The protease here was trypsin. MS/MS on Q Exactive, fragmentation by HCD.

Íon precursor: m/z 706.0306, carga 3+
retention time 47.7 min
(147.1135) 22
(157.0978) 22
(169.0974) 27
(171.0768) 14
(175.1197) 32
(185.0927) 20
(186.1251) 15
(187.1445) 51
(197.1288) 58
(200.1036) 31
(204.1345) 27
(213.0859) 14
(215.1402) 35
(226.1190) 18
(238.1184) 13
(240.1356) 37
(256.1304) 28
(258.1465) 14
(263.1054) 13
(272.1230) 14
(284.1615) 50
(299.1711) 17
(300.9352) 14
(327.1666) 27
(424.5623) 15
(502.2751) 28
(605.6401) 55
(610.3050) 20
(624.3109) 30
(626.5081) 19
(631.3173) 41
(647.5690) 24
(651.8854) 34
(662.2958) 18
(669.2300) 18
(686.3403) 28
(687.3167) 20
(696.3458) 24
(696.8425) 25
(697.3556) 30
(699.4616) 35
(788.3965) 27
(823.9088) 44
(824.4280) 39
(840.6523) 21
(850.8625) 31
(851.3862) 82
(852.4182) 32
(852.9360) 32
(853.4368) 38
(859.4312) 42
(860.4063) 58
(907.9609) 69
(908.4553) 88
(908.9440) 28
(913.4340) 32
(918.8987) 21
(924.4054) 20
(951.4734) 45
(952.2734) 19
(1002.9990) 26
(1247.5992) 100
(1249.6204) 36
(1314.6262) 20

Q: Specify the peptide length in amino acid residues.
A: The peptide is 21 residues long.

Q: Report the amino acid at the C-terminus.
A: Arginine, i.e. R.

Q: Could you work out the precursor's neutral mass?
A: First m/z − 1.00728, then × 3: 2115.070 Da.

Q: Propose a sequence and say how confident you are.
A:
1. LTSPAAAEKPDLAGYEAQGAR, probability 99%

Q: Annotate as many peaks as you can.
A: 175.1197: y1 | 187.1445: a2 | 197.1288: b2-H2O | 215.1402: b2 | 238.1184: internal-SPA-H2O | 240.1356: internal-PAA | 256.1304: internal-SPA | 272.1230: internal-AAE | 284.1615: b3-H2O | 327.1666: internal-SPAA | 502.2751: y5 | 605.6401: y18+++ | 624.3109: y12++ | 631.3173: y6 | 788.3965: y15++ | 823.9088: y16++ | 859.4312: y17++ | 907.9609: y18++ | 908.4553: y18++ M+1 | 951.4734: y19++ | 1247.5992: y12